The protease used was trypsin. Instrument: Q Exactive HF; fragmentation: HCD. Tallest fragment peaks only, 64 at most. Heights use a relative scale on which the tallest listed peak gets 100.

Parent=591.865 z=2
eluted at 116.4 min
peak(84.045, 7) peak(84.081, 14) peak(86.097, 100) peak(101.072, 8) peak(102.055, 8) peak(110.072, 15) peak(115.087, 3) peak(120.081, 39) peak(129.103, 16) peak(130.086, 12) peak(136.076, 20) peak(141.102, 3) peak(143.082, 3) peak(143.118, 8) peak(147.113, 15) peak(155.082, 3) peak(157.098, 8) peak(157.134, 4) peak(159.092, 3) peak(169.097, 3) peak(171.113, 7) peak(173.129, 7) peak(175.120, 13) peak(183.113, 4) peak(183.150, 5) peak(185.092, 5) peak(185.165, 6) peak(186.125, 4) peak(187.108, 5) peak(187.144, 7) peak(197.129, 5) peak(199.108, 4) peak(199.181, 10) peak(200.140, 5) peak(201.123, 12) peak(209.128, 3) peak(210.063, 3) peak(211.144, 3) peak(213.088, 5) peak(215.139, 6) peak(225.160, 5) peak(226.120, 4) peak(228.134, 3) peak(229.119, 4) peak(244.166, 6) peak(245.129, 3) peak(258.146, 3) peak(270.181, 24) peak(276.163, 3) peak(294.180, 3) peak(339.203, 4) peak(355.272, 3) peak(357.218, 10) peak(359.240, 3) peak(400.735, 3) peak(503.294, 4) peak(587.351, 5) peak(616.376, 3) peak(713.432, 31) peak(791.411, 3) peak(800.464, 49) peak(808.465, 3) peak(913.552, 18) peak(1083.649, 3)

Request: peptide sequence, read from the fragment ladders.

The precursor's neutral mass is 1181.715 Da, given m/z 591.865 and charge 2+.

From a start of water plus a proton (19.018), the y ions read from the C-terminal end:
y1 175.120: +156.102 = R
y2 276.163: +101.043 = T
y4 503.294: +227.131 = a gap, perhaps A + R, or L/I + N, or Q + V
y5 616.376: +113.082 = L/I
y6 713.432: +97.056 = P
y7 800.464: +87.032 = S
y8 913.552: +113.088 = L/I
y10 1083.649: +170.097 = a gap, perhaps A + V, or G + L/I
MH+ exceeds the last y ion by 99.07, corresponding to V

From the N-terminus, the b series, with one proton (1.007) as its origin:
b(n) 157.098: +156.091 = a gap, perhaps R, or G + V
b(n) 270.181: +113.083 = L/I

b 157.098 plus y 1083.649 differs from the neutral mass plus two protons by 57.02 = G

Putting the steps together: VGLLSPL{227.131}TR. This is not a full sequence. I and L are not distinguished.

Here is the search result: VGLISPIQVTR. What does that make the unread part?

Gap 227.131 -> QV (227.127)
Total: 1181.713 Da calculated, 1181.715 Da from the precursor.

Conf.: secure
Peak identities: {"84.045": "immonium Q-NH3", "86.097": "immonium L/I", "101.072": "immonium Q", "129.103": "a2+", "143.118": "int GL-CO", "157.098": "b2+", "171.113": "int GL", "173.129": "int IS-CO", "175.120": "y1+", "183.113": "int IS-H2O", "183.150": "int PI-CO", "185.092": "int SP", "200.140": "int QV-CO", "201.123": "int IS", "211.144": "int PI", "228.134": "int QV", "270.181": "b3+", "276.163": "y2+", "339.203": "int PIQ", "357.218": "y6++", "400.735": "y7++", "503.294": "y4+", "616.376": "y5+", "713.432": "y6+", "800.464": "y7+", "913.552": "y8+", "1083.649": "y10+"}